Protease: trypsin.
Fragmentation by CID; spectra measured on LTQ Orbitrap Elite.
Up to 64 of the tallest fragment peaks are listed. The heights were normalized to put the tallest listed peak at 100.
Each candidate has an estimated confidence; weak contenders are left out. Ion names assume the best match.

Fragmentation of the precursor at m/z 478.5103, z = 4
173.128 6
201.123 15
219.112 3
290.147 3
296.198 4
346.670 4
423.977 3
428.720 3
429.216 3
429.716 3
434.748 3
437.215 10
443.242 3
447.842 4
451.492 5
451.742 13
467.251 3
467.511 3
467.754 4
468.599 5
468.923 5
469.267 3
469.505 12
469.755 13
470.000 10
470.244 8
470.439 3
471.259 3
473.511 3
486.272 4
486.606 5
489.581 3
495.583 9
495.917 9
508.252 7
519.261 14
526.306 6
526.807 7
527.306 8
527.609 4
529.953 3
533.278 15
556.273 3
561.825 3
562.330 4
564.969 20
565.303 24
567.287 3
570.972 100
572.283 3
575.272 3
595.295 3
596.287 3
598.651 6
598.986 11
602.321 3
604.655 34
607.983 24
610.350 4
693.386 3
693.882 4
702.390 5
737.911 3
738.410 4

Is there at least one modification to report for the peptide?
Modifications to report: none.

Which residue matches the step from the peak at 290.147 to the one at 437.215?
Gap: 147.068 | Match: phenylalanine (F) | Residue mass: 147.068

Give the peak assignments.
| m/z | ion |
|---|---|
| 290.147 | y2 +DR |
| 437.215 | y3 +F |
| 219.112 | y3²⁺ |
| 508.252 | y4 +A |
| 346.670 | y6²⁺ +PS |
| 495.583 | y14³⁺ |
| 533.278 | y15³⁺ +L |
| 570.972 | y16³⁺ +I |
| 604.655 | y17³⁺ +T |
| 201.123 | b2 +VT |
| 610.350 | b12²⁺ |
| 702.390 | b14²⁺ +PS |
| 468.599 | b14³⁺ |
| 737.911 | b15²⁺ +A |
| 296.198 | b3-H2O |
| 693.386 | b14-H2O²⁺ |
| 693.882 | b14-NH3²⁺ |
| 173.128 | a2 |
| 495.917 | y14³⁺ M+1 |
| 738.410 | b15²⁺ M+1 |

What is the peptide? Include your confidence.
VTILGHVQRGGTPSAFDR - secure

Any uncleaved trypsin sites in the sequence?
1 altogether: after R9.

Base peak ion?
m/z 570.972, ion y16³⁺, the last 16 residues (ILGHVQRGGTPSAFDR), charge 3+.

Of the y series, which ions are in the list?
y2, y3, y4, y6, y14, y15, y16 and y17.

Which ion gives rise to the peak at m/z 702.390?
The m/z 702.390 peak is b14²⁺, meaning the first 14 residues (VTILGHVQRGGTPS), charge 2+.